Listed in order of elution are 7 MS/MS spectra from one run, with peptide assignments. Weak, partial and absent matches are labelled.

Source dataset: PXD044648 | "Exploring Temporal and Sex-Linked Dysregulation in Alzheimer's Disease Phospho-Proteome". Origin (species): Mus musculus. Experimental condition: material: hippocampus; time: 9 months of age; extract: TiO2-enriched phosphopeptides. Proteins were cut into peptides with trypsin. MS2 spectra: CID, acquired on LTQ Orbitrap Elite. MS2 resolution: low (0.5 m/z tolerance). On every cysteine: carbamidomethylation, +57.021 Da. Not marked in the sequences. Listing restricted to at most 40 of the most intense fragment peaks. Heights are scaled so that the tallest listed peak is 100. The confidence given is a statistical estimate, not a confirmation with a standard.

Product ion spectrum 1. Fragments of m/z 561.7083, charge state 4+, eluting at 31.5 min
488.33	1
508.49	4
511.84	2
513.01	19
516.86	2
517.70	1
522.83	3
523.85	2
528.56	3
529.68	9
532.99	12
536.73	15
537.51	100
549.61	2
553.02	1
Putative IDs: unknown

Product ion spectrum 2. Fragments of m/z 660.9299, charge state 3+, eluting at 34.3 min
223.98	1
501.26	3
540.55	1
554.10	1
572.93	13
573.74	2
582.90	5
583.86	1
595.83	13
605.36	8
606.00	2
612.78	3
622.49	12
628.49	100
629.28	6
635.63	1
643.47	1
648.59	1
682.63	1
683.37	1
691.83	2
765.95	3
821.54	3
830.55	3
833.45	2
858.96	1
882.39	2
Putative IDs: {"S[+79.9663]PGEAKS[+79.9663]PAEAKS[+79.9663]PGEAK": "85%"}
Peak identities:
y(5) 501.26
y(16)³⁺ or y(17)-H3PO4³⁺ 572.93
y(11)²⁺ 582.90
y(17)³⁺ 605.36
precursor-H3PO4³⁺ 628.49
y(14)²⁺ 765.95
y(15)-H2O²⁺ 821.54
y(15)²⁺ 830.55
b(16)²⁺ 882.39

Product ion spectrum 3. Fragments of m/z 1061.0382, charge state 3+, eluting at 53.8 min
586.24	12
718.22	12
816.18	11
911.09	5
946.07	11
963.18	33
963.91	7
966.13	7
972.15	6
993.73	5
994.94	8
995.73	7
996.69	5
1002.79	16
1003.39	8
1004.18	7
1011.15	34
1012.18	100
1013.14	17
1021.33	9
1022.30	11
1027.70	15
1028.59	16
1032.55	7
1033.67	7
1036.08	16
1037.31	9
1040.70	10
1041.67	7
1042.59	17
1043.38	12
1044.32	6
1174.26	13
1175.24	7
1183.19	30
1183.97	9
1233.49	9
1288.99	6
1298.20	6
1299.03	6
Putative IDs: {"ENS[+79.9663]M[+15.9949]EEPEEMDSQDAETTNTTEPMDHS isolated at M+1": "15%", "ENSM[+15.9949]EEPEEMDS[+79.9663]QDAETTNTTEPMDHS isolated at M+1": "10%", "EN[+0.9840]S[+79.9663]M[+15.9949]EEPEEMDSQDAETTNTTEPMDHS": "5%", "ENS[+79.9663]MEEPEEM[+15.9949]DSQDAETTNTTEPMDHS isolated at M+1": "5%"}
Peak identities, taking the likeliest candidate:
y(5) 586.24
b(6)-H3PO4 718.22
b(6) 816.18
y(21)²⁺ or b(20)²⁺ 1183.19
y(11) 1233.49
b(22)-H2O²⁺ 1288.99

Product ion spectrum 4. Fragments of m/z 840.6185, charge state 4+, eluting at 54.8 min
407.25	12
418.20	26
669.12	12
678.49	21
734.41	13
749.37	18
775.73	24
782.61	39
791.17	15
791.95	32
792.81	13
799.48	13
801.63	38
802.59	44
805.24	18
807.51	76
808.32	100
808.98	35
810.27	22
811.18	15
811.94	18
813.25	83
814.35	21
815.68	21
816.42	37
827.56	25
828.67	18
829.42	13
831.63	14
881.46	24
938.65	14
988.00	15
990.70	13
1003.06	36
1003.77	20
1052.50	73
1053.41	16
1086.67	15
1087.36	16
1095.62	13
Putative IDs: {"TEDERITN[+0.9840]HEDGS[+79.9663]PVNEPNETTPLTEPEK": "35%", "TEDERITNHEDGS[+79.9663]PVN[+0.9840]EPNETTPLTEPEK": "5%"}
Peak identities, taking the likeliest candidate:
y(7)²⁺ 407.25
y(12)²⁺ 678.49
b(13)-H3PO4²⁺ 734.41
b(20)³⁺ or b(14)-H3PO4²⁺ 782.61
y(7) 813.25
y(7) M+1 814.35
precursor-H3PO4⁴⁺ 816.42
b(15)²⁺ 881.46
b(16)²⁺ 938.65
b(17)²⁺ 1003.06

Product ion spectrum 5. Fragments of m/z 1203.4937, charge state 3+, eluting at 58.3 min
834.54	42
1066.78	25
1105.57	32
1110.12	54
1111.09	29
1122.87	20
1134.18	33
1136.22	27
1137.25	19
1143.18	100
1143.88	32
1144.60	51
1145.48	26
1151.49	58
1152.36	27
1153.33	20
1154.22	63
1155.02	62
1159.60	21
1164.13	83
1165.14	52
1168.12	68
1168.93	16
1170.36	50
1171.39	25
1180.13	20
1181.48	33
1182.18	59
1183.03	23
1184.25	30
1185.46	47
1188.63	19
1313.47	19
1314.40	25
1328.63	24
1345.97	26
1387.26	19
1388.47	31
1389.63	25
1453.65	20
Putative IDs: {"GPSSQEDESGGLEDSPDRGACST[+79.9663]PEM[+15.9949]PQFESVK isolated at M+2": "35%", "GPSSQEDESGGLEDSPDRGACS[+79.9663]TPEM[+15.9949]PQFESVK isolated at M+2": "25%", "GPSSQEDESGGLEDS[+79.9663]PDRGACSTPEM[+15.9949]PQFESVK isolated at M+2": "15%"}
Localization is not certain.
Peak identities, taking the likeliest candidate:
y(7) 834.54
y(18)²⁺ or b(21)²⁺ 1066.78
y(19)²⁺ or b(22)²⁺ 1110.12
b(12) 1144.60
b(12) M+1 1145.48
b(23)-H3PO4²⁺ or y(31)³⁺ 1151.49
precursor-H3PO4³⁺ 1170.36
b(25)²⁺ 1313.47
y(24)²⁺ 1345.97
b(26)²⁺ 1387.26
y(11) or b(14) 1388.47
y(26)²⁺ 1453.65

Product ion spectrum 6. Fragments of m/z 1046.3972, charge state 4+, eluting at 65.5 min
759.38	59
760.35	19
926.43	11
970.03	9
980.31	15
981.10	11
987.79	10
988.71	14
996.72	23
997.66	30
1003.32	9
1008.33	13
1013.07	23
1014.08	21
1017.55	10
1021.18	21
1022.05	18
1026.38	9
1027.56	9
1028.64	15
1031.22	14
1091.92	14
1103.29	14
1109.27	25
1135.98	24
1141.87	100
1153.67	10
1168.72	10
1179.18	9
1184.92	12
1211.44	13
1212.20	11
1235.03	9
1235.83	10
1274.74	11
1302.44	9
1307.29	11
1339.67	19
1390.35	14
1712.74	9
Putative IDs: unidentified

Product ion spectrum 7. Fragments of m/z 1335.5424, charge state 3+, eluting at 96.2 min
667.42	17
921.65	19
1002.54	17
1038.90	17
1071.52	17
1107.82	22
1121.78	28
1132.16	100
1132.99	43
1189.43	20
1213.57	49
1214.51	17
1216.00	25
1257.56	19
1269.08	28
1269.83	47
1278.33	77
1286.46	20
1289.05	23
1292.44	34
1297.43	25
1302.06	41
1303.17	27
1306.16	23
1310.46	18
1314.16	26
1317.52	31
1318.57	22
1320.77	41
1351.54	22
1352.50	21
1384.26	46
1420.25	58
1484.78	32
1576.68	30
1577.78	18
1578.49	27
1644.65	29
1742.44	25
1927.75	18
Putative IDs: {"NM[+15.9949]QPTES[+79.9663]ADS[+79.9663]LVEYGEGDQSIFNEDGSFIGAYTGAK isolated at M+1": "45%", "NM[+15.9949]QPT[+79.9663]ES[+79.9663]ADSLVEYGEGDQSIFNEDGSFIGAYTGAK isolated at M+1": "20%", "NM[+15.9949]QPT[+79.9663]ESADS[+79.9663]LVEYGEGDQSIFNEDGSFIGAYTGAK isolated at M+1": "20%"}
Localization is not certain.
Peak identities, taking the likeliest candidate:
y(7) 667.42
y(20)²⁺ 1038.90
y(11) 1071.52
y(22)²⁺ 1132.16
y(23)²⁺ 1213.57
y(24)-H2O²⁺ 1269.08
y(24)²⁺ 1278.33
b(12)-H3PO4 1351.54
b(12)-H3PO4 M+1 1352.50
y(26)²⁺ 1384.26
y(15) 1576.68
y(15) M+1 1577.78
b(13) 1578.49
y(30)²⁺ 1644.65
b(16) 1927.75